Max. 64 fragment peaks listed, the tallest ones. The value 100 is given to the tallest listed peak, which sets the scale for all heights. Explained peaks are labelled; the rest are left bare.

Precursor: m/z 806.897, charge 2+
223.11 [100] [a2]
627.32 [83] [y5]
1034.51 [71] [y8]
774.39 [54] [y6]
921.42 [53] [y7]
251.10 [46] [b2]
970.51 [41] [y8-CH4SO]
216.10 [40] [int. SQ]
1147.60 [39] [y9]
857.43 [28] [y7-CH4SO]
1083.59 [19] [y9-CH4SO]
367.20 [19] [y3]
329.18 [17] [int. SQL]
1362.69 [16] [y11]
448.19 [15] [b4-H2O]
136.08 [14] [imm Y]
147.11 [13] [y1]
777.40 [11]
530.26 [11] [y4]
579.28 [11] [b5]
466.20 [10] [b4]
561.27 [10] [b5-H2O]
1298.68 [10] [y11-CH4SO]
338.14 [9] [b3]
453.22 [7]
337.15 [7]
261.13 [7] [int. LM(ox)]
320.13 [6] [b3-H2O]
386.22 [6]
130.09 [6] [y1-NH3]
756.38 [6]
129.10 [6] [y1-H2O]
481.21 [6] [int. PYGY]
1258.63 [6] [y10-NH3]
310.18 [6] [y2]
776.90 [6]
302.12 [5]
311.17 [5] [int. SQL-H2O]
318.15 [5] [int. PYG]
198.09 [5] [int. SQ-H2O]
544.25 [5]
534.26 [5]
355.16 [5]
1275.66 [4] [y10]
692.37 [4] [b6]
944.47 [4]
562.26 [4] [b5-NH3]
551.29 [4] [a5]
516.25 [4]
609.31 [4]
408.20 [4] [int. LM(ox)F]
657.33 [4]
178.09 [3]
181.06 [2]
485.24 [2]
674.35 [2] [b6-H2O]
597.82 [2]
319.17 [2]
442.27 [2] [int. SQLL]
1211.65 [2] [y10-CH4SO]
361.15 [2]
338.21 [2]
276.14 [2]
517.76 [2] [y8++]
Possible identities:
* SYSQLLM(ox)FPYGYK | confident, 99%
Modifications: oxidation on M7
Chemical formula: C77H109N15O21S
Theoretical neutral mass: 1611.7643 Da
Share of listed intensity explained: 89%
Source protein: Carboxypeptidase A2 (CPA2, P48052)
Protein positions: 307-319
Neutral mass: 1611.779 Da
Residues whose order the peaks leave open: S1-Y2

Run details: Species sampled: Homo sapiens. Ions fragmented via HCD.